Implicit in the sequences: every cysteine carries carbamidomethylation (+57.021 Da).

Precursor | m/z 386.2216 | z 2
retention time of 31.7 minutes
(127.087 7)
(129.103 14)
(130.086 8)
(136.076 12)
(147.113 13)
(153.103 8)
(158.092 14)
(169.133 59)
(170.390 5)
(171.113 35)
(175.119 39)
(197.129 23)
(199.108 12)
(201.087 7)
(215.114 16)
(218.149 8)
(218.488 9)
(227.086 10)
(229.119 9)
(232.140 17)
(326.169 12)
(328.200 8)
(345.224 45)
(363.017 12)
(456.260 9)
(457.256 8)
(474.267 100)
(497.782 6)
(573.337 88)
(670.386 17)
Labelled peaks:
| m/z | ion |
|---|---|
| 474.267 | y(4) |
| 573.337 | y(5) |
| 169.133 | int. PV-CO |
| 345.224 | y(3) |
| 175.119 | y(1) |
| 171.113 | a(2) |
| 197.129 | int. PV |
| 670.386 | y(6) |
| 232.140 | y(2) |
| 215.114 | y(2)-NH3 |
| 158.092 | y(1)-NH3 |
| 326.169 | int. PVE |
| 199.108 | b(2) |
| 456.260 | y(4)-H2O |
| 229.119 | int. VE |
| 328.200 | y(3)-NH3 |
Leading candidate: TPVEIGR, very strong, 99%
Mods: none
Formula: C33H58N10O11
Theoretical neutral mass: 770.4287 Da
Precursor mass error: -0.0 ppm
Intensity explained: 80%
Cleavages seen: 6 of 6
Source protein: SNF2 family helicase/ATPase (KXV57_009523, A0A9P8SS30)
Location: 1046-1052
Protein's organism: Aspergillus fumigatus
Neutral mass: 770.429 Da
Order not shown by the fragments: none

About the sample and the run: Source organism: Aspergillus fumigatus CEA10. Surface proteins of Aspergillus fumigatus were labelled with Sulfo-NHS-LC-Biotin at several developmental stages (dormant conidia, swollen conidia, germlings, hyphae). Biotinylated samples were compared with non-biotinylated controls, and PBS and SDS extracts were analysed separately. Sample conditions: strain: CEA10; extract: SDS buffer extract. Cleavage enzyme: trypsin. Note that the instrument was Q Exactive HF.